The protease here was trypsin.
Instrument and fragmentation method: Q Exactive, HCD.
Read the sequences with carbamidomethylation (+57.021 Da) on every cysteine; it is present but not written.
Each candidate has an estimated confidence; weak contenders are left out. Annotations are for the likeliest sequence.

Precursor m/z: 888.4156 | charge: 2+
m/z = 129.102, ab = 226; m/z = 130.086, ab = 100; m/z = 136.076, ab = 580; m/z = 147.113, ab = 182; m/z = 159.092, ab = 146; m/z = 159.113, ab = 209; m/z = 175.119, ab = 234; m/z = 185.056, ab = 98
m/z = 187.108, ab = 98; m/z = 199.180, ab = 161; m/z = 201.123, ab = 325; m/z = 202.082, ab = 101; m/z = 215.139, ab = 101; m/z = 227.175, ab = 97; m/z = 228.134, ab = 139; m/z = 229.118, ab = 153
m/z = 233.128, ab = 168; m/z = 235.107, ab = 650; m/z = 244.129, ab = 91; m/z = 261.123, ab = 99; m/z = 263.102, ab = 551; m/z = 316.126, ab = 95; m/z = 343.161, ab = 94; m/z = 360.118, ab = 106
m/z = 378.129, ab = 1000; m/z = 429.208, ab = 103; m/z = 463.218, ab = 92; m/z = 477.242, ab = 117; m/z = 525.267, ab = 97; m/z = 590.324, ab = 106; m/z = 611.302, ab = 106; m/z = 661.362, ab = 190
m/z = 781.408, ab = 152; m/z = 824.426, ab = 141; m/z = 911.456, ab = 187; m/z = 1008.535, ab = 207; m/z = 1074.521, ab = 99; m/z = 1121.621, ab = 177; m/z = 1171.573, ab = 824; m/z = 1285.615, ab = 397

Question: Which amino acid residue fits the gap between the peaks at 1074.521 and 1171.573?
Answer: A residue mass of 97.053, that of proline (P), matches the observed gap of 97.052.

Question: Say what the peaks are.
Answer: 175.119: y1, 477.242: y4, 590.324: y5, 661.362: y6, 824.426: y7, 911.456: y8, 1074.521: y9, 1171.573: y10, 1285.615: y11, 263.102: b2, 378.129: b3, 360.118: b3-H2O, 235.107: a2, 201.123: internal DI-CO, 228.134: internal IN, 229.118: internal DI, 233.128: internal PY-CO, 261.123: internal PY, 343.161: internal DIN, 136.076: immonium Y

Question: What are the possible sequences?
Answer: DFDINPYSYALNTSR (very strong, 99%)